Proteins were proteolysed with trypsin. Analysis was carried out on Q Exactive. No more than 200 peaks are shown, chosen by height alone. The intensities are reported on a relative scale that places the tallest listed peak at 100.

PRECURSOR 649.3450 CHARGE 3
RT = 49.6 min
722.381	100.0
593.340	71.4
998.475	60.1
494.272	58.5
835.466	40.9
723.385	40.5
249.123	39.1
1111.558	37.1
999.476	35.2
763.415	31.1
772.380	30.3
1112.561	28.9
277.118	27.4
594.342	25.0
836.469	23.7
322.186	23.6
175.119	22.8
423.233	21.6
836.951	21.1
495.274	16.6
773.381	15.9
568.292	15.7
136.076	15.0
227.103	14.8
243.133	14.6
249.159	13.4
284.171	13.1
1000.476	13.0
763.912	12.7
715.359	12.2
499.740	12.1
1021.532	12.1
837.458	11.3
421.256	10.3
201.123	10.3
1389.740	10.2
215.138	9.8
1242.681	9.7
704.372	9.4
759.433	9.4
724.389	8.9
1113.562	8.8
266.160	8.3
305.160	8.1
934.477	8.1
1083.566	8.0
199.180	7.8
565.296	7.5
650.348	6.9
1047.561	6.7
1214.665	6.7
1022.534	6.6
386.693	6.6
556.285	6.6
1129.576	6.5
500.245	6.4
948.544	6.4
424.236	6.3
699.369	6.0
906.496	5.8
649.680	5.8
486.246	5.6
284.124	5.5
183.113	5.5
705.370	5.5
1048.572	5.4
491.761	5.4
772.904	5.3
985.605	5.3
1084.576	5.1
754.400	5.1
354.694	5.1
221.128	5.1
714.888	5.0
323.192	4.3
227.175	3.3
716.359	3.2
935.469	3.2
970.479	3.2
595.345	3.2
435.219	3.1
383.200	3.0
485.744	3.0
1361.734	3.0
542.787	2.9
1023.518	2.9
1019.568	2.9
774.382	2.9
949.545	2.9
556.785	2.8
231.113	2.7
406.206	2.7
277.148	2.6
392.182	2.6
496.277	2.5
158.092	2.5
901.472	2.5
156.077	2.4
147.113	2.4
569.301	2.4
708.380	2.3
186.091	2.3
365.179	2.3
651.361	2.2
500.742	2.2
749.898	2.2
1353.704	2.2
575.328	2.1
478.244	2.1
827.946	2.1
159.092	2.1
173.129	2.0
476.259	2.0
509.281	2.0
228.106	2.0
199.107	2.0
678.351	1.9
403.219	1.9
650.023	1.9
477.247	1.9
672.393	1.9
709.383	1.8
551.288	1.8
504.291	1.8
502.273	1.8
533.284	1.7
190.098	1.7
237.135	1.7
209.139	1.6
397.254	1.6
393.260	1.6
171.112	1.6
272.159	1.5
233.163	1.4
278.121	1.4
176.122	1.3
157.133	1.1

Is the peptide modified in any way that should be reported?
Yes, namely oxidation on M5.

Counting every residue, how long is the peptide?
17 residues in total.

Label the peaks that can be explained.
y6	722.381
y5	593.340
b9	998.475
y4	494.272
y7	835.466
y6 iso1	723.385
TF internal	249.123
b10	1111.558
b9 iso1	999.476
b7	772.380
b10 iso1	1112.561
y5 iso1	594.342
y7 iso1	836.469
b3	322.186
y1	175.119
y3	423.233
y4 iso1	495.274
b7 iso1	773.381
b5	568.292
PE internal	227.103
EI internal	243.133
b9 iso2	1000.476
b6	715.359
b9^2+	499.740
b4	421.256
EI-CO internal	215.138
y6-H2O	704.372
y6 iso2	724.389
b10 iso2	1113.562
y2-NH3	305.160
b9-CH4SO	934.477
a10	1083.566
II-CO internal	199.180
b10-CH4SO	1047.561
b7^2+	386.693
b10^2+	556.285
b9^2+ iso1	500.245
y8	948.544
y3 iso1	424.236
GPE internal	284.124
y6-H2O iso1	705.370
b10-CH4SO iso1	1048.572
a10 iso1	1084.576
TF-CO internal	221.128
b3 iso1	323.192
II internal	227.175
b6 iso1	716.359
a9	970.479
y5 iso2	595.345
b8^2+	435.219
b7 iso2	774.382
y8 iso1	949.545
b10^2+ iso1	556.785
TF-H2O internal	231.113
y3-NH3	406.206
y4 iso2	496.277
y1-NH3	158.092
b5 iso1	569.301
b7-CH4SO	708.380
b6-CH4SO	651.361
b9^2+ iso2	500.742
y5-H2O	575.328
y4-H2O	476.259
PE internal iso1	228.106
PE-CO internal	199.107
y4-NH3	477.247
b7-CH4SO iso1	709.383
b5-CH4SO	504.291
HV internal	237.135
HV-CO internal	209.139
a4	393.260
VA internal	171.112
VAT internal	272.159
y1 iso1	176.122
a2	157.133

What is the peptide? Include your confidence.
LAHVM(ox)FGPEIIEVATFR
Probability correct: 99%

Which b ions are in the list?
b3, b4, b5, b6, b7, b8, b9 and b10.

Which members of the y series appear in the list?
y1, y3, y4, y5, y6, y7 and y8.

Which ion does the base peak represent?
The ion observed at m/z 722.381 is y6. It represents the last 6 residues (EVATFR), charge 1+.

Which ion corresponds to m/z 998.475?
Assignment for m/z 998.475: b9, i.e. the first 9 residues (LAHVMFGPE), charge 1+.